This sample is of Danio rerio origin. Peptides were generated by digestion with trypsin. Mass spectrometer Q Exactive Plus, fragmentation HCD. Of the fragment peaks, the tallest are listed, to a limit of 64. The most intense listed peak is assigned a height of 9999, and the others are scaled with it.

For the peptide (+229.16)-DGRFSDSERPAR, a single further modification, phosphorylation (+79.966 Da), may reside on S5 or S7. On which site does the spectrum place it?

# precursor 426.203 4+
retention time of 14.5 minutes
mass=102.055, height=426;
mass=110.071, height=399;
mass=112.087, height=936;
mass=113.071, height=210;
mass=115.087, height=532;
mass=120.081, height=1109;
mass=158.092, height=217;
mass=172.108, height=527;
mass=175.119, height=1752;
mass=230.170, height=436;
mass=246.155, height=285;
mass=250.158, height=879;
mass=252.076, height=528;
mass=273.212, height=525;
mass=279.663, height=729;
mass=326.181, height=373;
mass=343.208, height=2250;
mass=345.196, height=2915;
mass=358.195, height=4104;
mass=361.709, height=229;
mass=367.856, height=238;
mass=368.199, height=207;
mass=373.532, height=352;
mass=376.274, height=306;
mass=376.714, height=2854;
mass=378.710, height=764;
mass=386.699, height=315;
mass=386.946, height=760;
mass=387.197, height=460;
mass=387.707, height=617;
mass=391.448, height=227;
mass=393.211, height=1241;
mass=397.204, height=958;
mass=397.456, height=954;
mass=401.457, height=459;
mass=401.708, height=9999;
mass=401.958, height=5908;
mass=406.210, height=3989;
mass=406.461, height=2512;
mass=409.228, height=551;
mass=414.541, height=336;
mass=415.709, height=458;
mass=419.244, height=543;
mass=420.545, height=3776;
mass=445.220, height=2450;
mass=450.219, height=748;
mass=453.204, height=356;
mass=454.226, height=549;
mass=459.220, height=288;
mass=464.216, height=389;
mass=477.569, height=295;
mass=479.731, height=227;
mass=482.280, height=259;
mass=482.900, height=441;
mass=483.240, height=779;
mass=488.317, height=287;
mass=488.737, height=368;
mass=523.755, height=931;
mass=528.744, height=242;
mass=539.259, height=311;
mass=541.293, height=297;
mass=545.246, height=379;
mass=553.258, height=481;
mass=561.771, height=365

Localization to S5 is in line with y6++ at 358.195 and y7++ at 415.709; localization to S7 is not. S5 bears the modification, and the peptide is (+229.16)-DGRFS(+79.97)DSERPAR.

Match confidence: firm, 99%
Identified fragments: 102.055 imm E | 112.087 imm R-NH3 | 120.081 imm F | 158.092 y1-NH3 | 172.108 y3++ | 175.119 y1 | 230.170 cleaved tag | 246.155 y2 | 250.158 y4++ | 279.663 b3++ | 326.181 y3-NH3 | 343.208 y3 | 345.196 b1 | 358.195 y6++ | 387.707 b5-H3PO4++ | 401.708 parent-H3PO4++++ | 401.958 parent-H3PO4++++ iso1 | 415.709 y7++ | 445.220 b6-H3PO4++ | 450.219 y8-H3PO4++ | 453.204 y11+++ | 482.280 y4-NH3 | 488.737 b7-H3PO4++ | 523.755 y9-H3PO4++ | 541.293 b3-NH3 | 553.258 b8-H3PO4++